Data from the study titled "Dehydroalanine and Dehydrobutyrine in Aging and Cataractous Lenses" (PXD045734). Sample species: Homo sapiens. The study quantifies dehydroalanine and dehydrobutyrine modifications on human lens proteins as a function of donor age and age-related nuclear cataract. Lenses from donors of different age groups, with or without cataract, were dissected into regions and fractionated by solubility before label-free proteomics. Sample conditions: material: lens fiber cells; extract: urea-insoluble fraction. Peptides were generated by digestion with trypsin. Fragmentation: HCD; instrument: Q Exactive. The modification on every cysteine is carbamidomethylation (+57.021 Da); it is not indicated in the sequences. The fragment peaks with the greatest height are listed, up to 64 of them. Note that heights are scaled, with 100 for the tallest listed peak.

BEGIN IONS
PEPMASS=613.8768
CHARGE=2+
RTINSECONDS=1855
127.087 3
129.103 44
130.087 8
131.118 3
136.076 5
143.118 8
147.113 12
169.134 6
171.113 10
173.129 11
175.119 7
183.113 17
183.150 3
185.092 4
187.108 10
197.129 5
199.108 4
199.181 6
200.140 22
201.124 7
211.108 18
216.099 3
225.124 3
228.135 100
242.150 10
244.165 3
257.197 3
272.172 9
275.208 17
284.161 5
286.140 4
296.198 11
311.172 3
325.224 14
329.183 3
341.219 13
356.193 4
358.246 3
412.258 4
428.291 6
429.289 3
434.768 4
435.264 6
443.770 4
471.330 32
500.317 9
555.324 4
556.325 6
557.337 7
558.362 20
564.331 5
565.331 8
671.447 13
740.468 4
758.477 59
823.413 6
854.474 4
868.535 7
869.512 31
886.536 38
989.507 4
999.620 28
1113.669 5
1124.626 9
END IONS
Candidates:
  LNIQSLSPVKK	0.99
PTMs: none | Calculated monoisotopic mass: 1225.7394 Da | Source protein: Periaxin (PRX, Q9BXM0) | Location: 127-137 | Measured neutral mass: 1225.739 Da | Stretches of unproven order: P8-V9
Peaks accounted for: y1-H2O 129.103 | y1-NH3 130.087 | y1 147.113 | internal PV-CO 169.134 | internal SL-CO 173.129 | internal SL-H2O 183.113 | internal SP 185.092 | internal PV 197.129 | a2 200.140 | internal SL 201.124 | b2-NH3 211.108 | internal QS 216.099 | b2 228.135 | internal IQ 242.150 | y2-H2O 257.197 | y2 275.208 | internal SPV 284.161 | internal IQS-H2O 311.172 | internal PVK 325.224 | internal IQS 329.183 | b3 341.219 | internal NIQ 356.193 | internal SPVK 412.258 | y8-H2O²⁺ 434.768 | y8-NH3²⁺ 435.264 | y8²⁺ 443.770 | y4 471.330 | y9²⁺ 500.317 | y10²⁺ 557.337 | y5 558.362 | y6 671.447 | y7-H2O 740.468 | y7 758.477 | y8-H2O 868.535 | y8-NH3 869.512 | y8 886.536 | y9 999.620 | y10 1113.669